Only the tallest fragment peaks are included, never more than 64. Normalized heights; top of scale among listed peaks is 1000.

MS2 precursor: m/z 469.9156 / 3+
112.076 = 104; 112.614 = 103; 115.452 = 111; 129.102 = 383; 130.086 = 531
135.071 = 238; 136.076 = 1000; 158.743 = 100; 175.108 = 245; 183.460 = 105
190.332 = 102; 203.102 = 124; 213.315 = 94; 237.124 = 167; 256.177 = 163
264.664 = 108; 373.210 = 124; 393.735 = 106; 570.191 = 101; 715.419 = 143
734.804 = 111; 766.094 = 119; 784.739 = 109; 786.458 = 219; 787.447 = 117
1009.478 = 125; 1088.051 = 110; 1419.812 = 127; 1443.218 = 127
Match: TTYGGAAAAVRQNK (confidence 60%)
Fragment ions: y6 at 715.42, y7 at 786.46, y7++ at 393.74, b2 at 203.10, y1-H2O at 129.10, y1-NH3 at 130.09, a2 at 175.11, int. VR at 256.18, immonium Y at 136.08

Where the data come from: Sampled organism(s): Mus musculus. Experimental condition: fraction: SAX fraction pH 11. Protease: trypsin. For these spectra the fragmentation method was HCD.